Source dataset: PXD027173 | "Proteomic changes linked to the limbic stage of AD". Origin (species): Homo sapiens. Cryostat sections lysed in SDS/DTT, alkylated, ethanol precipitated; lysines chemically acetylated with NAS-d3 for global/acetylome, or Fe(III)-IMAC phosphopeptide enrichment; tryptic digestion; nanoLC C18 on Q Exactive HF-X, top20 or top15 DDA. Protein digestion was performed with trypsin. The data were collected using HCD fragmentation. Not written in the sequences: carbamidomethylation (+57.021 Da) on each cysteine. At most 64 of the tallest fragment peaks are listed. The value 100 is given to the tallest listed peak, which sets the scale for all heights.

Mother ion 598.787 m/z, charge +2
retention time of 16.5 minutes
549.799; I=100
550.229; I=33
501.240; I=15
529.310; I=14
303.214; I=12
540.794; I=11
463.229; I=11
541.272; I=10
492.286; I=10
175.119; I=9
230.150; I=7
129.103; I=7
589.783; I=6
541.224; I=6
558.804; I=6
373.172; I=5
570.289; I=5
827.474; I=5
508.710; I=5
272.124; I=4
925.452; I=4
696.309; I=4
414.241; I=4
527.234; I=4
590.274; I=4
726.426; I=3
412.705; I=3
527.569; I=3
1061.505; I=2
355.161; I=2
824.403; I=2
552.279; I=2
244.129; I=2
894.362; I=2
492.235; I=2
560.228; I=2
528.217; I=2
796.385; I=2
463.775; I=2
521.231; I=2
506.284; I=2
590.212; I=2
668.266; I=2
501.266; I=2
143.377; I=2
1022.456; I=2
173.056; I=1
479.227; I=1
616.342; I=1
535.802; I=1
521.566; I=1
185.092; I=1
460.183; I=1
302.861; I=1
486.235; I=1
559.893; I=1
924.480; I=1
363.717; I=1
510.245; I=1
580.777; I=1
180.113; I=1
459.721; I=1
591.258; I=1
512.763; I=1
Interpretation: DGVTKS[+79.9663]PEKR
Reliability: 99%
Chemical formula: C46H82N15O20P
Explained intensity: 65%
Protein match: Microtubule-associated protein 2 (MAP2, P11137)
Protein positions: 1529-1538
Protein's organism: Homo sapiens
Fragment assignments:
* 173.056 = b2
* 175.119 = y1
* 230.150 = int. TK
* 244.129 = a3
* 272.124 = b3
* 303.214 = y2
* 355.161 = b4-H2O
* 363.717 = y6-H3PO4++
* 373.172 = b4
* 412.705 = y6++
* 463.229 = y7++
* 463.775 = y8-H3PO4++
* 492.286 = y9-H3PO4++
* 501.266 = b5
* 512.763 = y8++
* 529.310 = y4
* 541.272 = y9++
* 549.799 = prec-H3PO4++
* 570.289 = b6-H3PO4
* 589.783 = prec-H2O++
* 590.274 = prec-NH3++
* 668.266 = b6
* 696.309 = y5
* 726.426 = y6-H3PO4
* 796.385 = b8-H3PO4
* 824.403 = y6
* 827.474 = y7-H3PO4
* 894.362 = b8
* 924.480 = b9-H3PO4
* 925.452 = y7
* 1022.456 = b9